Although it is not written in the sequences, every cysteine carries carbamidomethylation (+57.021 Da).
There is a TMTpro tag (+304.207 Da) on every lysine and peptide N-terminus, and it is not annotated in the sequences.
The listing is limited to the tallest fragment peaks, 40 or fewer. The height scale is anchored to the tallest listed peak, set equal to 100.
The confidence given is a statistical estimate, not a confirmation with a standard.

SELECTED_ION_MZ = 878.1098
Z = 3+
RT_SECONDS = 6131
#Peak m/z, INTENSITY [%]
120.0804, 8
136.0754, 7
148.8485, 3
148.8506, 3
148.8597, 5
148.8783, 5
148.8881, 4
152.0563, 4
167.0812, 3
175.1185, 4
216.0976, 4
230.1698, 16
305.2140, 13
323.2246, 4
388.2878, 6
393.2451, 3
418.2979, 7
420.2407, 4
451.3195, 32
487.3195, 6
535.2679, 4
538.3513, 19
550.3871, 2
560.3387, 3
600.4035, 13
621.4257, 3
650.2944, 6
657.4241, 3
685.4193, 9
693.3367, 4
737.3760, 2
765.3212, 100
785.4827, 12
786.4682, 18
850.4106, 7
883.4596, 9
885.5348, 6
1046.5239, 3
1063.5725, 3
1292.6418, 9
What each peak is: 451.32 (y1 +K), 538.35 (y2 +S), 685.42 (y3 +F), 786.47 (y4 +T), 885.53 (y5 +V), 418.30 (b1 +L), 883.46 (b5), 1046.52 (b6 +Y), 487.32 (b2-98), 600.40 (b3-98), 657.42 (b4-98), 785.48 (b5-98), 1063.57 (b7-98), 1292.64 (b9-98), 216.10 (int(SQ)), 120.08 (imm F), 136.08 (imm Y), 305.21 (whole tag)
Suggested sequence: LS[Phospho]IGQYDNDAASQVTFSK
Confidence in the match: almost certain, 99%
Modified residues: phosphorylation on S2 | Chemical formula: C100[13C]14H181N24[15N]4O40P | Theoretical neutral mass: 2631.3079 Da | Explained intensity: 48% | Bonds covered: 8 of 17 | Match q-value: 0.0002 | Protein: Tensin-3 (Tns3, Q5SSZ5) | Taxon: Mus musculus | Stretches of unproven order: S2-Q5, D7-Q13

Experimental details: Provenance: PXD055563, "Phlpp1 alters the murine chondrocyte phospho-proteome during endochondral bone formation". The sample was sourced from Mus musculus. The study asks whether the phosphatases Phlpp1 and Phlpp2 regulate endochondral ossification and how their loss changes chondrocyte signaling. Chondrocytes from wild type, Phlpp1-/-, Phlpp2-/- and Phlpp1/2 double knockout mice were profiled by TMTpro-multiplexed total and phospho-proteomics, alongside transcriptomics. The sample: material: chondrocytes; extract: phosphopeptide enriched (Fe-NTA); fraction: 11. Enzyme: trypsin. The data come from Orbitrap Fusion Lumos.